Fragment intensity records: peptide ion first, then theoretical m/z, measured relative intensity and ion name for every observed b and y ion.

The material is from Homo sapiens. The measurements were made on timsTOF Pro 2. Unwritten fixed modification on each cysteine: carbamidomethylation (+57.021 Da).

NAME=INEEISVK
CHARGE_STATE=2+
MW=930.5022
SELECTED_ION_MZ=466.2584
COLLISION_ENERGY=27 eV
(333.213, 419) y3
(446.297, 483) y4
(486.219, 190) b4
(575.340, 79) y5
(704.383, 344) y6
(818.425, 999) y7
$$$$

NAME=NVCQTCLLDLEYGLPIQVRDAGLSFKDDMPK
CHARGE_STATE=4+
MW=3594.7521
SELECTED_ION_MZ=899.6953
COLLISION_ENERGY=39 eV
(374.149, 671) b3
(490.233, 579) y4
(740.367, 961) y13^2
(876.370, 336) b7
(910.472, 801) y16^2
(958.999, 869) y17^2
(989.454, 579) b8
(1015.541, 999) y18^2
(1044.051, 770) y19^2
(1080.539, 663) y9
(1104.481, 183) b9
(1125.583, 801) y20^2
(1137.561, 229) y10
(1190.104, 900) y21^2
(1217.565, 313) b10
(1304.160, 823) y23^2
(1346.608, 435) b11
(1547.783, 366) y27^2
$$$$

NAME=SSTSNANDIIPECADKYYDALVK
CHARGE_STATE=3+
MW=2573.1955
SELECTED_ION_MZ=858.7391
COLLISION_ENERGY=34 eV
(430.302, 245) y4
(477.194, 298) b5
(545.329, 506) y5
(548.231, 73) b6
(662.274, 526) b7
(673.326, 550) y11^2
(708.393, 192) y6
(777.301, 375) b8
(786.374, 999) y13^2
(842.916, 326) y14^2
(871.456, 257) y7
(890.385, 212) b9
(899.458, 318) y15^2
(956.972, 367) y16^2
(1003.469, 285) b10
(1013.993, 510) y17^2
(1049.512, 498) y18^2
(1106.533, 436) y19^2
(1150.049, 412) y20^2
(1200.573, 444) y21^2
(1571.741, 90) y13
$$$$

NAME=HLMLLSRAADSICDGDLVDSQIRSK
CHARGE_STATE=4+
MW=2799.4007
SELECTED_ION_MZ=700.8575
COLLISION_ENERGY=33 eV
(417.227, 564) y7^2
(497.287, 745) b9^2
(523.304, 999) y9^2
(598.316, 523) b11^2
(631.389, 471) y5
(654.858, 497) b12^2
(666.841, 461) y12^2
(718.421, 300) y6
(746.857, 585) y13^2
(792.387, 383) b14^2
(803.399, 310) y14^2
(833.448, 766) y7
(878.411, 590) b16^2
(932.516, 414) y8
(934.953, 331) b17^2
(1108.593, 404) b10
(1195.625, 243) b11
$$$$

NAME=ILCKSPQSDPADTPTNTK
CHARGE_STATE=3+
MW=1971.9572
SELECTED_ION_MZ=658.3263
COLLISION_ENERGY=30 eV
(248.160, 457) y2
(414.226, 542) b7^2
(463.251, 398) y4
(472.738, 999) y9^2
(515.255, 418) b9^2
(515.301, 239) b4
(560.304, 263) y5
(563.782, 696) b10^2
(599.300, 527) b11^2
(602.333, 403) b5
(656.814, 581) b12^2
(661.352, 452) y6
(686.323, 283) y13^2
(699.386, 422) b6
(707.338, 452) b13^2
(776.378, 626) y7
(793.886, 214) y15^2
(827.444, 293) b7
(847.416, 179) y8
(873.902, 606) y16^2
(914.476, 358) b8
(930.444, 467) y17^2
(944.468, 626) y9
(1029.503, 323) b9
(1059.495, 363) y10
(1146.527, 169) y11
(1371.639, 229) y13
(1458.671, 318) y14
$$$$

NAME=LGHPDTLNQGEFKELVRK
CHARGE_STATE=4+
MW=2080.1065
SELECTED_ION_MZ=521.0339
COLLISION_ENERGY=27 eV
(308.172, 408) b3
(386.756, 768) y6^2
(402.282, 461) y3
(460.290, 788) y7^2
(488.746, 495) b9^2
(515.366, 255) y4
(517.257, 101) b10^2
(520.251, 202) b5
(553.322, 999) y9^2
(581.778, 135) b11^2
(617.351, 610) y10^2
(621.299, 845) b6
(644.409, 927) y5
(674.373, 999) y11^2
(730.915, 514) y12^2
(734.383, 572) b7
(772.504, 428) y6
(838.952, 552) y14^2
(848.426, 428) b8
(887.478, 250) y15^2
(919.572, 259) y7
(1033.506, 226) b10
(1105.636, 283) y9
$$$$

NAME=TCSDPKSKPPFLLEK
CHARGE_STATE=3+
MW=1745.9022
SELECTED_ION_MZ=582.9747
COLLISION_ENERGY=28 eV
(262.086, 160) b2
(276.155, 508) y2
(389.239, 725) y3
(422.252, 645) y7^2
(452.713, 919) b8^2
(464.145, 822) b4
(501.240, 759) b9^2
(502.324, 320) y4
(529.816, 742) y9^2
(623.300, 737) b11^2
(642.390, 868) y11^2
(649.392, 702) y5
(679.842, 531) b12^2
(736.384, 719) b13^2
(743.419, 999) y13^2
(746.445, 514) y6
(776.324, 365) b7
(800.906, 297) b14^2
(823.435, 714) y14^2
(843.497, 559) y7
(904.419, 245) b8
(1058.625, 291) y9
(1358.677, 382) b12
$$$$

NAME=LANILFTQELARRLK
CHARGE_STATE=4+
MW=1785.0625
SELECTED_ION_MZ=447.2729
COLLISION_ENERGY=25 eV
(299.171, 668) b3
(507.314, 646) y8^2
(525.340, 646) b5
(557.838, 924) y9^2
(631.372, 999) y10^2
(687.914, 683) y11^2
(901.514, 180) b8
$$$$

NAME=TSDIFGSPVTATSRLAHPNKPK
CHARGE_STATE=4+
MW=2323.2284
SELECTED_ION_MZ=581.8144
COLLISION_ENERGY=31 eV
(244.166, 432) y2
(304.114, 999) b3
(417.198, 279) b4
(564.266, 500) b5
(574.338, 519) y10^2
(583.356, 159) y5
(660.381, 788) y12^2
(710.857, 476) b14^2
(710.905, 879) y13^2
(720.415, 221) y6
(760.439, 48) y14^2
(808.965, 451) y15^2
(852.481, 255) y16^2
(880.992, 399) y17^2
(954.526, 380) y18^2
$$$$

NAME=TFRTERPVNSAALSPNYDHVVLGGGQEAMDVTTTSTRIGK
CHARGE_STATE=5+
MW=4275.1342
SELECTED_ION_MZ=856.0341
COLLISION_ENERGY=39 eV
(331.203, 488) y6^2
(381.727, 570) y7^2
(432.251, 439) y8^2
(473.319, 221) y4
(482.775, 398) y9^2
(532.309, 764) y10^2
(551.294, 389) b9^2
(574.367, 430) y5
(589.822, 746) y11^2
(594.810, 574) b10^2
(655.343, 511) y12^2
(661.399, 529) y6
(665.847, 448) b12^2
(690.861, 565) y13^2
(722.389, 330) b13^2
(762.447, 538) y7
(765.905, 999) b14^2
(847.923, 633) y16^2
(863.495, 651) y8
(871.453, 750) b16^2
(876.433, 674) y17^2
(904.944, 619) y18^2
(952.984, 348) b17^2
(961.486, 443) y19^2
(964.542, 520) y9
(1010.498, 524) b18^2
(1011.020, 393) y20^2
(1060.554, 357) y21^2
(1063.611, 348) y10
(1128.561, 276) b20^2
(1129.084, 371) y22^2
(1178.638, 276) y11
(1309.678, 375) y12
$$$$

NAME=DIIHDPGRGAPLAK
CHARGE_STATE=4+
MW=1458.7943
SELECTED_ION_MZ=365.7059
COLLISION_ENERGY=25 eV
(218.150, 176) y2
(229.118, 289) b2
(331.234, 334) y3
(346.174, 458) b6^2
(385.238, 507) y8^2
(428.287, 500) y4
(433.764, 999) y9^2
(452.735, 488) b8^2
(479.261, 195) b4
(491.277, 616) y10^2
(559.807, 702) y11^2
(691.341, 360) b6
(748.362, 199) b7
(769.468, 139) y8
(866.521, 804) y9
(981.548, 304) y10
$$$$